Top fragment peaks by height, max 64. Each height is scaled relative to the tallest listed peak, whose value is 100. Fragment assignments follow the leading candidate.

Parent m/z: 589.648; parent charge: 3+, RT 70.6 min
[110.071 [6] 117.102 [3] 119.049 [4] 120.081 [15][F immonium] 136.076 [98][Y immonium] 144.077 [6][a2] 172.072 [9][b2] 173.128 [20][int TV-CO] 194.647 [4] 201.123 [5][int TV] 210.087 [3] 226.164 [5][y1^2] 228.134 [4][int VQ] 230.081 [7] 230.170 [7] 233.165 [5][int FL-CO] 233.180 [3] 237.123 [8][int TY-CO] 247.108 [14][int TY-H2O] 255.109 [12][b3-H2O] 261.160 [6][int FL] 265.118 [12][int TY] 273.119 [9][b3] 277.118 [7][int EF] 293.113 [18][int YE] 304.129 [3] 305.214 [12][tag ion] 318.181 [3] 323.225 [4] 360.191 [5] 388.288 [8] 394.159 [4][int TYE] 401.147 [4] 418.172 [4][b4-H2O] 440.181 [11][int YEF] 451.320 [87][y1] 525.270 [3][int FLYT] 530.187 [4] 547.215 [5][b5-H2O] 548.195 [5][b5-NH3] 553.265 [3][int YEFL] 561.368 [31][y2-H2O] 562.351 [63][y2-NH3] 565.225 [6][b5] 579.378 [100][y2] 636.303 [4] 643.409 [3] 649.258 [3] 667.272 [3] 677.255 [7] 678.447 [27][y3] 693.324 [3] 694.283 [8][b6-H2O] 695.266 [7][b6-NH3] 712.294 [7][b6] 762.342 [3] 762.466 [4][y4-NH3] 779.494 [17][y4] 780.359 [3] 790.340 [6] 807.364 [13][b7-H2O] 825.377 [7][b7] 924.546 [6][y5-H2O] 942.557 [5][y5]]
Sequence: NGTYEFLYTVQK(tmtpro) (confident)
PTMs: a TMTpro tag on K12 | Calculated mass: 1765.9211 Da | Intensity explained: 87% | Backbone bonds with an ion: 9 of 11 | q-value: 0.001 | From protein: Tripartite motif-containing protein 2 (Trim2, D3ZQG6)

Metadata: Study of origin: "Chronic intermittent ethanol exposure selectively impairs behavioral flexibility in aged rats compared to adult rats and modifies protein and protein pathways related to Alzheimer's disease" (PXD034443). Biological source: Rattus norvegicus. Recorded for this sample: material: hippocampus; time: young adult (8 weeks old at start); tmt mix: ethanol gavage and water gavage rats; fraction: 24. Proteins were proteolysed with trypsin. Measured on Q Exactive HF.